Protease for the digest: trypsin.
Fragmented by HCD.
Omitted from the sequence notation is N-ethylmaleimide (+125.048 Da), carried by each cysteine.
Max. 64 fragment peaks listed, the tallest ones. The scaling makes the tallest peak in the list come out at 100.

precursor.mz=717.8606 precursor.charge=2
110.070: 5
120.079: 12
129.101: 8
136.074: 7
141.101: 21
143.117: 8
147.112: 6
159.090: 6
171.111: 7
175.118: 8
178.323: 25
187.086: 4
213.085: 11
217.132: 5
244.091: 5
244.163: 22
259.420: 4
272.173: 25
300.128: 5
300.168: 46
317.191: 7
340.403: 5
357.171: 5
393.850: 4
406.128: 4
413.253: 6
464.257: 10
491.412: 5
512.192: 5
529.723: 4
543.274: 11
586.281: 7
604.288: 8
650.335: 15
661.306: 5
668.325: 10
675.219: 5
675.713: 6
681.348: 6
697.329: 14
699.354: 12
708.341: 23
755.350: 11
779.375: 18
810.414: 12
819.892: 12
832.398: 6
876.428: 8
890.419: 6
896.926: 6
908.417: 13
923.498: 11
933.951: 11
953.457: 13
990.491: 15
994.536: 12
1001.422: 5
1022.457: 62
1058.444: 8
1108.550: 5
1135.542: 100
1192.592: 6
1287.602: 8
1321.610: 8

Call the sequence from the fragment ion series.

Neutral precursor mass: 1433.707 Da, from m/z 717.8606 at charge 2+.

y ions, from the C-terminus, starting at water plus a proton (19.018):
y1 175.118: +156.100 = R
y3 317.191: +142.073 = perhaps A + A
y4 464.257: +147.066 = F
y5 650.335: +186.078 = W
y6 779.375: +129.040 = E
y7 908.417: +129.042 = E
y8 1022.457: +114.040 = N
y9 1135.542: +113.085 = L/I
y10 1321.610: +186.068 = W
MH+ exceeds the last y ion by 113.10, corresponding to L/I

b ladder (N-terminus first), start = proton (1.007):
b2 300.168: +299.161 = a gap that fits L/I + W (order open)
b3 413.253: +113.085 = L/I

That gives LWLNEEWF[142.073]R; these steps do not settle the rest. I and L are not distinguished.

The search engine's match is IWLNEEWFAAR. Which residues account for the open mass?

AA weighs 142.074, for the gap of 142.073.
The whole peptide comes to 1433.709 Da, against 1433.707 measured.

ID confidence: 99%
Ion assignments:
y9 1135.542
y8 1022.457
b2 300.168
a2 272.173
y6 779.375
y5 650.335
y7 908.417
imm. F 120.079
y4 464.257
y10 1321.610
y1 175.118
y3 317.191
b3 413.253
imm. W 159.090
int LNE 357.171
int NE 244.091